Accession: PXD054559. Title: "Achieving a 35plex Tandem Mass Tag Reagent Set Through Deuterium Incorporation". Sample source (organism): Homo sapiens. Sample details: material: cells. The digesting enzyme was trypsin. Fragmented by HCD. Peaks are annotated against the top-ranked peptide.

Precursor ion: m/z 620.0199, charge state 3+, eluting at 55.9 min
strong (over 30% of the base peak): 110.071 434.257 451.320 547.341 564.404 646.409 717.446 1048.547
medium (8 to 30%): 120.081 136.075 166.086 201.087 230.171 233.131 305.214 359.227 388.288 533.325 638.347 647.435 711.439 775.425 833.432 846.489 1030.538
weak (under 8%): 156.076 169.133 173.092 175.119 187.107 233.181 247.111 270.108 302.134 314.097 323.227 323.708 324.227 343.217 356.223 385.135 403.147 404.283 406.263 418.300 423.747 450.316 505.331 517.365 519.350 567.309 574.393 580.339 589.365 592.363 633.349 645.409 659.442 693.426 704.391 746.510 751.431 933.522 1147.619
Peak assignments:
- y(1), 451.320
- y(2), 564.404
- y(3), 711.439
- y(3) 2+, 356.223
- b(1), 434.257
- b(2), 547.341
- b(3), 646.409
- b(4), 717.446
- b(5), 846.489
- b(6), 933.522
- b(7), 1048.547
- b(8), 1147.619
- y(3)-H2O, 693.426
- y(3)-CH4SO 2+, 324.227
- y(4)-CH4SO, 746.510
- y(10)-NH3 2+, 704.391
- b(7)-H2O, 1030.538
- a(1), 406.263
- a(2), 519.350
- internal AE-CO, 173.092
- internal AE, 201.087
- internal VM(+15.99), 247.111
- internal SDV, 302.134
- internal AESD, 403.147
- whole tag, 305.214
Top hit: (+304.21)-EIVAESDVM(+15.99)LK(+304.21)
Confidence in the match: secure, 99%
Theoretical neutral mass: 1857.0414 Da
Share of listed intensity explained: 65%
Cleavages seen: 10 of 10
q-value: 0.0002
From protein: Cytosolic 5'-nucleotidase 3A (NT5C3A, Q9H0P0)
Taxon: Homo sapiens
Precursor neutral mass: 1857.038 Da
Order taken from the database: none